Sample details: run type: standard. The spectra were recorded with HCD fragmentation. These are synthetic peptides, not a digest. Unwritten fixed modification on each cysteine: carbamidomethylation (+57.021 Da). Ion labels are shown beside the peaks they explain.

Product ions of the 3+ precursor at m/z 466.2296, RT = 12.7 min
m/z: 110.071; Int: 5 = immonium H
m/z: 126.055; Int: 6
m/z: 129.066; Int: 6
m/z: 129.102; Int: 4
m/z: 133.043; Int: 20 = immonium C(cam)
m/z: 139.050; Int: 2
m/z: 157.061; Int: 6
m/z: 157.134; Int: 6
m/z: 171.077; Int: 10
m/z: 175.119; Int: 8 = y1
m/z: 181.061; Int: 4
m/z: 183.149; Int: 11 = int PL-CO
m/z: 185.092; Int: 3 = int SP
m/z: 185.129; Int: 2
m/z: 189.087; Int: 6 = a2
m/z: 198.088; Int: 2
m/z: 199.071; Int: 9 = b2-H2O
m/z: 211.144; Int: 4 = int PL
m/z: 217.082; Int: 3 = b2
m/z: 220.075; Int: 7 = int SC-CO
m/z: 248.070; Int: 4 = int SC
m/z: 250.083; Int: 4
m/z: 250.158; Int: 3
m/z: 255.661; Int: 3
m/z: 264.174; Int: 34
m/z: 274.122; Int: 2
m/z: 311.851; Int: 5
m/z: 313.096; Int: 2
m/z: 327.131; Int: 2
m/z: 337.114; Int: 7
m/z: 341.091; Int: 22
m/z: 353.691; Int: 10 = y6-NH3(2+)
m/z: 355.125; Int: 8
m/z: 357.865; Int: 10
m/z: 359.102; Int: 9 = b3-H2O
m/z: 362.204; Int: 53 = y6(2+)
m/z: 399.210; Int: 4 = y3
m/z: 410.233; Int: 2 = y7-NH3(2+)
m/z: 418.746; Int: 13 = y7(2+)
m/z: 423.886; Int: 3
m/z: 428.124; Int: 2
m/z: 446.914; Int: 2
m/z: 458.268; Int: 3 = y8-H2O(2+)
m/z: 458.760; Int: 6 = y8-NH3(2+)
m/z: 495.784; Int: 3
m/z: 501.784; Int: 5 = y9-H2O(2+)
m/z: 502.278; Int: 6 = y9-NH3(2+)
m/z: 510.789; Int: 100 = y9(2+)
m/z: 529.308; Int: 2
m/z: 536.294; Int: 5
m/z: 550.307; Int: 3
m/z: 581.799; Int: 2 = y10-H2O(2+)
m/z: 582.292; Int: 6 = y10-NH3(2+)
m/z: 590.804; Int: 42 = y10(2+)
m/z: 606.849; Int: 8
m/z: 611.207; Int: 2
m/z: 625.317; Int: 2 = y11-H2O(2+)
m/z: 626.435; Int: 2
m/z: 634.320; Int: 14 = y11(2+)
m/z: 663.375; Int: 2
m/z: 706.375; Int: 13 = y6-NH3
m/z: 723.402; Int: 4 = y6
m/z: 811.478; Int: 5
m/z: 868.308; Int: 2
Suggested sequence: ESCSPLPARHSR (prob. 0.99)
Formula: C56H93N21O19S
Matched intensity: 66%
Backbone bonds with an ion: 7 of 11
Measured neutral mass: 1395.667 Da
Residues the ladder does not order: S4-P5, P7-R9, H10-S11